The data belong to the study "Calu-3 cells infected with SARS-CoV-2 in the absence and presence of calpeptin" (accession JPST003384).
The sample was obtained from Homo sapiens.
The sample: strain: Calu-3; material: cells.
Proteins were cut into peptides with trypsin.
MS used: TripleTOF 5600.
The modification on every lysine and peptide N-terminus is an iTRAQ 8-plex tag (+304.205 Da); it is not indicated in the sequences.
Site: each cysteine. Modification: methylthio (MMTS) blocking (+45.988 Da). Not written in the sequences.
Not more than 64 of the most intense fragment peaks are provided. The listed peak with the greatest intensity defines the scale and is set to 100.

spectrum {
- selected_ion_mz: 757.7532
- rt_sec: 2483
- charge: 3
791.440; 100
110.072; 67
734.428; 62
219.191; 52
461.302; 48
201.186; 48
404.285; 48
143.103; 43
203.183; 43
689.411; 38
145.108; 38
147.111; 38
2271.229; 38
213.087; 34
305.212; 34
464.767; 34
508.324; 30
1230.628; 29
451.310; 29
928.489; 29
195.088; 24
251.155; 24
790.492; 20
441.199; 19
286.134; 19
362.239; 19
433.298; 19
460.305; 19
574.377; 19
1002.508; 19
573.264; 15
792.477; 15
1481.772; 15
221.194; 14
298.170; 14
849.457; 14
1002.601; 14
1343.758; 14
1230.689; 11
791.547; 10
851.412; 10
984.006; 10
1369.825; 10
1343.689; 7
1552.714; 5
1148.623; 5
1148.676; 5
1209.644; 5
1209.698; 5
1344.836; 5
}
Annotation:
451.310,y1+
734.428,y4+
791.440,y5+
464.767,y6++
1481.772,y11+
404.285,b1+
461.302,b2+
574.377,b3+
689.411,b4+
1230.628,b9+
1343.758,b10+
433.298,a2+
2271.229,prec+
110.072,imm. H
305.212,intact tag
Likeliest peptide: VGIDTPDIDIHGPEGK
Posterior probability: 99%
Lower-ranked matches: -
Modified residues: only the fixed ones; Monoisotopic mass: 2270.2368 Da; Error: +0.4 ppm; Backbone bonds with an ion: 10 of 15; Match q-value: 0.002; Measured neutral mass: 2270.238 Da; Order not shown by the fragments: P6-D9, P13-G15